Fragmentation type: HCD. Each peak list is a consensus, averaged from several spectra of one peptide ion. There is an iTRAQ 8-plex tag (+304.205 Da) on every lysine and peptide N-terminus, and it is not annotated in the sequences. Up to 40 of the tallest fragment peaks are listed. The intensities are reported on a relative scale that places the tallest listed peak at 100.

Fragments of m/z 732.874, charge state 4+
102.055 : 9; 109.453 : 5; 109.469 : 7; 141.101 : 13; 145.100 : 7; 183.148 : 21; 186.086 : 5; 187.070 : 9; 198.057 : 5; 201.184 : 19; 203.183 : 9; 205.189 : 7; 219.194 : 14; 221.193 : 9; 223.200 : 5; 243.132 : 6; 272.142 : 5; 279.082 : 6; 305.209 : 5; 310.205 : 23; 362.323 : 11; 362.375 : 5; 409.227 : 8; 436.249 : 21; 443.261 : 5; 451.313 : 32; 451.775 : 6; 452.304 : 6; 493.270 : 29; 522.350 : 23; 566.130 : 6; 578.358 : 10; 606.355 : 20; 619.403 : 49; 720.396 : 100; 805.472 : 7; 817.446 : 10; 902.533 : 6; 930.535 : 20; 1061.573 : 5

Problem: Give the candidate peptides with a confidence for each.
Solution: MGINPIMM(ox)SAGELESGNAGEPAK
Est. probability: 0.90
Lower-ranked matches: MGINPIM(ox)MSAGELESGNAGEPAK - 0.10

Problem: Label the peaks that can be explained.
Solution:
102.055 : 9 imm(E); 109.453 : 5 ?; 109.469 : 7 ?; 141.101 : 13 ?; 145.100 : 7 ?; 183.148 : 21 ?; 186.086 : 5 internal NA; 187.070 : 9 internal GE; 198.057 : 5 ?; 201.184 : 19 ?; 203.183 : 9 ?; 205.189 : 7 ?; 219.194 : 14 ?; 221.193 : 9 ?; 223.200 : 5 ?; 243.132 : 6 internal EL; 272.142 : 5 ?; 279.082 : 6 internal MM(ox); 305.209 : 5 cleaved tag; 310.205 : 23 y3++; 362.323 : 11 ?; 362.375 : 5 ?; 409.227 : 8 ?; 436.249 : 21 b1; 443.261 : 5 ?; 451.313 : 32 y1; 451.775 : 6 ?; 452.304 : 6 ?; 493.270 : 29 b2; 522.350 : 23 y2; 566.130 : 6 ?; 578.358 : 10 a3; 606.355 : 20 b3; 619.403 : 49 y3; 720.396 : 100 b4; 805.472 : 7 y5; 817.446 : 10 b5; 902.533 : 6 a6; 930.535 : 20 b6; 1061.573 : 5 b7

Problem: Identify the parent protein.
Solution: Ribulose bisphosphate carboxylase/oxygenase activase, chloroplastic (RCA, P10896), residues 182 to 204.

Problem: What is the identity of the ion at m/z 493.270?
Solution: The peak at m/z 493.270 comes from b2, that is, the first 2 residues (MG), charge 1+.